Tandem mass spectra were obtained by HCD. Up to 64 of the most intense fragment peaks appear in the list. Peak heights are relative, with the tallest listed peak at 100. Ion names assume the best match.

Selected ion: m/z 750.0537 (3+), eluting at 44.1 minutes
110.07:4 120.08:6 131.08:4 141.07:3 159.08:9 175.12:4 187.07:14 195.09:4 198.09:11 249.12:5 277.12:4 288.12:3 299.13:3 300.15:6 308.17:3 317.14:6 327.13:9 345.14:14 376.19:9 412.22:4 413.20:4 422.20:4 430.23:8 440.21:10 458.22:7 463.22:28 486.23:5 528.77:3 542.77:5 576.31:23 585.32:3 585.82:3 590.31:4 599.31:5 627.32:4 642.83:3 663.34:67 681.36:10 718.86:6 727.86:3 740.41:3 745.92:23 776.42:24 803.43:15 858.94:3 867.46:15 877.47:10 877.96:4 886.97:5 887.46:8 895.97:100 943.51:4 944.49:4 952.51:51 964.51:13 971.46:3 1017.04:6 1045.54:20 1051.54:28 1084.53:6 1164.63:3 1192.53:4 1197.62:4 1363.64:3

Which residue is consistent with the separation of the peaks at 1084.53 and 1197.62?
Peak-to-peak difference 113.09; matches leucine or isoleucine (L/I), residue mass 113.08.

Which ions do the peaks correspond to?
m/z 895.97: y17++
m/z 663.34: y6+
m/z 952.51: y18++
m/z 463.22: y4+
m/z 1051.54: y10+
m/z 776.42: y7+
m/z 576.31: y5+
m/z 745.92: y14++
m/z 1045.54: y20++
m/z 803.43: y15++
m/z 867.46: y16++
m/z 187.07: int GE
m/z 345.14: b4+
m/z 964.51: y9+
m/z 198.09: b3-H2O+
m/z 440.21: b5-H2O+
m/z 877.47: y8+
m/z 159.08: b2+
m/z 376.19: y3+
m/z 327.13: b4-H2O+
m/z 430.23: a5+
m/z 887.46: y17-NH3++
m/z 458.22: b5+
m/z 300.15: int GEL
m/z 317.14: a4+
m/z 1084.53: b11+
m/z 1017.04: y19++
m/z 886.97: y17-H2O++
m/z 599.31: b12++
m/z 542.77: b11++
m/z 486.23: b10++
m/z 1197.62: b12+
m/z 131.08: a2+
m/z 175.12: y1+
m/z 943.51: y18-H2O++
m/z 590.31: b12-H2O++
m/z 1164.63: y11+
m/z 141.07: b2-H2O+
m/z 858.94: y16-NH3++
m/z 642.83: b13++
m/z 288.12: int TGE
m/z 727.86: b15-H2O++
m/z 971.46: b10+

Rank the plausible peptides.
GTGELGQDGRLLSSTLSLSSNR
Certainty: 99%
Other candidates: none found

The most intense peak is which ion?
What appears at m/z 895.97 is y17++, namely the last 17 residues (GQDGRLLSSTLSLSSNR), charge 2+.

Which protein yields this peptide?
Outer dense fiber protein 4 (ODF4, Q2M2E3), residues 35 to 56.

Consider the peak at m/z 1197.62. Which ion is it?
mz=1197.62; ion=b12+; description=the first 12 residues (GTGELGQDGRLL), charge 1+